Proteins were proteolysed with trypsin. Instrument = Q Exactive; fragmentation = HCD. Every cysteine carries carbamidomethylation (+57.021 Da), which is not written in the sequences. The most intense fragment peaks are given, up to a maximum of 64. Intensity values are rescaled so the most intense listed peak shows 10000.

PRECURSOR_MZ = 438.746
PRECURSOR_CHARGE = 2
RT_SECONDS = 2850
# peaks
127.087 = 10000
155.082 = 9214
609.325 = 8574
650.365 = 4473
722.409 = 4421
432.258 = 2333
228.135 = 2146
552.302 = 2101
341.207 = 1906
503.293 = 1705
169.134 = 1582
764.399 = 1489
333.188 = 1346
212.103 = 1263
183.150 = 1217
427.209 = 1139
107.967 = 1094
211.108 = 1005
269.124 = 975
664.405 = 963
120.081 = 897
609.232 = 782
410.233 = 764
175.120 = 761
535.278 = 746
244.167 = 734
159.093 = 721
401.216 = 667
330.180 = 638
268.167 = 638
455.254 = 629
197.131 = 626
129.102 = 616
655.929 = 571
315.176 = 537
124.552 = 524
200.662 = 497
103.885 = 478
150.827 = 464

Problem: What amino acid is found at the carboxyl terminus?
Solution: K (lysine).

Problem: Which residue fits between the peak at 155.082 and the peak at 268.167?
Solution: The spacing of 113.085 matches leucine or isoleucine (L/I), whose residue mass is 113.084.

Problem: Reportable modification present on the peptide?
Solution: Yes: a heavy SILAC label on K8.

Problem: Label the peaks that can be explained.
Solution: y2 +WK[Label:13C(6)15N(2)] 341.207, y3 +N 455.254, y4 +P 552.302, y5 +G 609.325, y6 +L 722.409, y7^2 +P 410.233, b2 +GP 155.082, b3 +L 268.167, y4-17 535.278, a2 127.087, internal PN 212.103, internal GPN 269.124, Imm-W 159.093

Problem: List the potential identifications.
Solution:
* GPLGPNWK[Label:13C(6)15N(2)] - very high, 99%

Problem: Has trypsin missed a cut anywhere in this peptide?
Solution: No site was missed.

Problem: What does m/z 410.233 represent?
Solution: The ion at m/z 410.233 is y7^2, corresponding to the last 7 residues (PLGPNWK), charge 2+.